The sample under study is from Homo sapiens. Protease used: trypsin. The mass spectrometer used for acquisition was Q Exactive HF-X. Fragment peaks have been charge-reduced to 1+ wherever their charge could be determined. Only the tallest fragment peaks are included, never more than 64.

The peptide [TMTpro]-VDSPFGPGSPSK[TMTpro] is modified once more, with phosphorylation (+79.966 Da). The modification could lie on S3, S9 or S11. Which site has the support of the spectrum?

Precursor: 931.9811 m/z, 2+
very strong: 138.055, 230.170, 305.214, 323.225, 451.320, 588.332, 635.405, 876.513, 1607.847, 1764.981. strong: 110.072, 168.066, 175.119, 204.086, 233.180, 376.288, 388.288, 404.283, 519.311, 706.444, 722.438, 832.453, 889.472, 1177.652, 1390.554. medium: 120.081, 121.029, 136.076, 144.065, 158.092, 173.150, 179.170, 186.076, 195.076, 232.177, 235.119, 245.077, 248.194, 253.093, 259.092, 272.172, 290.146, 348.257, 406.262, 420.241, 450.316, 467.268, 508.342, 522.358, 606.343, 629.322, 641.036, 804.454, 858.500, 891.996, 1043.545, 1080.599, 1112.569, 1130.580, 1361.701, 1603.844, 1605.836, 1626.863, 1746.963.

The modification must be on S3, not on S9, to fit y4 at 722.438, y6 at 876.513 and y9 at 1177.652. The ion evidence from y3 at 635.405, y6 at 876.513 and y9 at 1177.652 matches a modified S3 and not a modification on S11. The residue carrying it is S3: [TMTpro]-VDS[Phospho]PFGPGSPSK[TMTpro].

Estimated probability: 99%
What each peak is:
* 451.320 = y1
* 635.405 = y3
* 722.438 = y4
* 876.513 = y6
* 467.268 = y7²⁺
* 1080.599 = y8
* 1177.652 = y9
* 404.283 = b1
* 519.311 = b2
* 858.500 = y6-H2O
* 1361.701 = y11-H3PO4
* 588.332 = b3-H3PO4
* 832.453 = b5-H3PO4
* 889.472 = b6-H3PO4
* 1043.545 = b8-H3PO4
* 1130.580 = b9-H3PO4
* 376.288 = a1
* 120.081 = imm. F
* 305.214 = cleaved tag